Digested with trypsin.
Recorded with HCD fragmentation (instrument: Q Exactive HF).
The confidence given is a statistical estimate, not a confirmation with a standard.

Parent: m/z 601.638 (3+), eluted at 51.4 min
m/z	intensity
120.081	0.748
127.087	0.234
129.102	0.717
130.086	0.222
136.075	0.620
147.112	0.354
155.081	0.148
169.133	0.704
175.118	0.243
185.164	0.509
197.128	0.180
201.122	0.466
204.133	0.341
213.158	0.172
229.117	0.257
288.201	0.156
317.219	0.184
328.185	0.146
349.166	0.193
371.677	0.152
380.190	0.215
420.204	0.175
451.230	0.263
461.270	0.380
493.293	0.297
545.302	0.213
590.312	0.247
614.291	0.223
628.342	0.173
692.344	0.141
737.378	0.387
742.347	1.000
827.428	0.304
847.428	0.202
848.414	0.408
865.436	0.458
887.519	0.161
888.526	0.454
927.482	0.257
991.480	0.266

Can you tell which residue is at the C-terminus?
K (lysine).

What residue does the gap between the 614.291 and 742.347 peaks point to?
It works out to 128.056, which fits glutamine (Q) (residue mass 128.059).

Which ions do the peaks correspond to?
y1 (147.11) | y2 (204.13) | y3 (317.22) | y5 (461.27) | y6 (590.31) | y7 (737.38) | y8 (865.44) | b3 (380.19) | b4 (451.23) | b5 (614.29) | b6 (742.35) | b6 2+ (371.68) | b7 2+ (420.20) | y1-H2O (129.10) | y1-NH3 (130.09) | y8-H2O (847.43) | y8-NH3 (848.41) | internal-PV-CO (169.13) | internal-PV (197.13) | internal-SL (201.12) | immonium F (120.08) | immonium Y (136.08)

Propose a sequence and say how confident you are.
1) LEHAYQPVQFEGSLGK: 99%

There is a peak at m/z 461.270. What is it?
m/z 461.270 is due to y5, that is, the last 5 residues (GSLGK), charge 1+.